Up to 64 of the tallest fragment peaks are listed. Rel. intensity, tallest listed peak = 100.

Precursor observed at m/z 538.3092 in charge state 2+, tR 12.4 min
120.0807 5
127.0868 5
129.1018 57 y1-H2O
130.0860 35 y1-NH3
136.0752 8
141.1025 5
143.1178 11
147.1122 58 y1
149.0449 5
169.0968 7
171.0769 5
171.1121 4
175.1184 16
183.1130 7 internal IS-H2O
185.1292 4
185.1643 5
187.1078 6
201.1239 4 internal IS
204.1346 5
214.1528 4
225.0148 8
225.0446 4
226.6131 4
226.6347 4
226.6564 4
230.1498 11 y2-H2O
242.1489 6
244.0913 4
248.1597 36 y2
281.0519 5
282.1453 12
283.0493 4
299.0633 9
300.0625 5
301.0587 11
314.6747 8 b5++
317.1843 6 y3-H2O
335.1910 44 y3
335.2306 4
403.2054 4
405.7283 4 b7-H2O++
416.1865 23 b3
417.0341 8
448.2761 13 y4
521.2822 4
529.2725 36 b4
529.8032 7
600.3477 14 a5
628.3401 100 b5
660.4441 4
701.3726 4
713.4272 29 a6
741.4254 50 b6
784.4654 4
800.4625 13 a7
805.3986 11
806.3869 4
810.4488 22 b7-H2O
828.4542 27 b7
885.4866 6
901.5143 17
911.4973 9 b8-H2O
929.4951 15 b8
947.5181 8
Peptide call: RSD(cam)IVISTK (about even, 40%); (cam)-RSDIVISTK (less likely, 25%)
The fragments leave the site open.

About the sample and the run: Sample: Arabidopsis thaliana. The sample was digested using trypsin. Setup: LTQ, HCD.